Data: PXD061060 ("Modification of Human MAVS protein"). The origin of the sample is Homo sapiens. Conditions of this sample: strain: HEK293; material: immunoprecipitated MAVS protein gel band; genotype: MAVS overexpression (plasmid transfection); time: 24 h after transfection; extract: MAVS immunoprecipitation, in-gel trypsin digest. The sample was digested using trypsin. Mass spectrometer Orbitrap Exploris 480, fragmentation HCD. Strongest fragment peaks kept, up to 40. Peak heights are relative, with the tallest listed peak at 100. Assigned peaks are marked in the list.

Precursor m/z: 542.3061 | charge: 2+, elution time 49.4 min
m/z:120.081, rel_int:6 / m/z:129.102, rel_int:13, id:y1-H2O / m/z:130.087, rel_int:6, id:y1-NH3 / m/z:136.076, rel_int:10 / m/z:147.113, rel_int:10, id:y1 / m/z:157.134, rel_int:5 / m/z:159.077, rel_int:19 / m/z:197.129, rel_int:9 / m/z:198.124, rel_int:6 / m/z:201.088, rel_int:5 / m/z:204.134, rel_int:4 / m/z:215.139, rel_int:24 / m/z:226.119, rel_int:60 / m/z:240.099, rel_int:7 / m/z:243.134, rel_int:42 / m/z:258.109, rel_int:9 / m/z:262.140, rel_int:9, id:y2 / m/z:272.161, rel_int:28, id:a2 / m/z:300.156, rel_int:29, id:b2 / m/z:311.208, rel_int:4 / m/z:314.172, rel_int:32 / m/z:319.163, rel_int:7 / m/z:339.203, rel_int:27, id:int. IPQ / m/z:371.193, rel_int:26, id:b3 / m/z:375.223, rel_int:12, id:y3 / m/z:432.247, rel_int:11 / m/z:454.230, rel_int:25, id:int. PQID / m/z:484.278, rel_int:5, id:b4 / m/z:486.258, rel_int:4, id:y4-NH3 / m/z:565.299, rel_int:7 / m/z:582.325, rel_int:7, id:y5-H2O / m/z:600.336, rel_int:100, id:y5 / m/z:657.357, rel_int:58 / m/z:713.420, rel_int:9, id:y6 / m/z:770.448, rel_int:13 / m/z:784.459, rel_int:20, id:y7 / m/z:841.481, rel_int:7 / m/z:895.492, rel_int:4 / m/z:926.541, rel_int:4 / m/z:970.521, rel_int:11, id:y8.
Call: IE[Carbamidomethyl]AIPQIDK [leaning, 70%]
Precursor neutral mass: 1082.598 Da